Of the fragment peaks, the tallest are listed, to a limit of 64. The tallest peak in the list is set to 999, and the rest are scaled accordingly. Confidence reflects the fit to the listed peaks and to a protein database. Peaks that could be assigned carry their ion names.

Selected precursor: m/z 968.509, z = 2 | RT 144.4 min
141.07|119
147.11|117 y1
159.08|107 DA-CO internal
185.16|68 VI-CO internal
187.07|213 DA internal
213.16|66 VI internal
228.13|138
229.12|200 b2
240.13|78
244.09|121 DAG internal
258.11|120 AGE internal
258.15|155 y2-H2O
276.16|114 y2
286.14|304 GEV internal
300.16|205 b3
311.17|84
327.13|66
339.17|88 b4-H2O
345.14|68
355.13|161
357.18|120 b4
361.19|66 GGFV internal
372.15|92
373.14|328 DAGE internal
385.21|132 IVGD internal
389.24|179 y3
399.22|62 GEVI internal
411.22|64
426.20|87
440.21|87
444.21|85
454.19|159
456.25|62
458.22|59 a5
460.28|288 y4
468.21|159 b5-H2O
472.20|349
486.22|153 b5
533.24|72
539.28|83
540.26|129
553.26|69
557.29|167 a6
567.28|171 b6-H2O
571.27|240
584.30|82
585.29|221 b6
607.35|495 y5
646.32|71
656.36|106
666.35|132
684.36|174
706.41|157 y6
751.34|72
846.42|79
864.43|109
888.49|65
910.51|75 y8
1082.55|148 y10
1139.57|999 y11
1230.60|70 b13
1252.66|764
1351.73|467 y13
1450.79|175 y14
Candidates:
#1 LDAGEVIVGDGGFVFALEK (moderate)
#2 LDAGEIVVGDGGFVFALEK (very low)

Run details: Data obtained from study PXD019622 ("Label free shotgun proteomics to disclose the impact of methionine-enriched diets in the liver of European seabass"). Sampled organism(s): Dicentrarchus labrax. Sample conditions: material: liver; time: 85 days of feeding. Cleaved with trypsin. The data come from Q Exactive.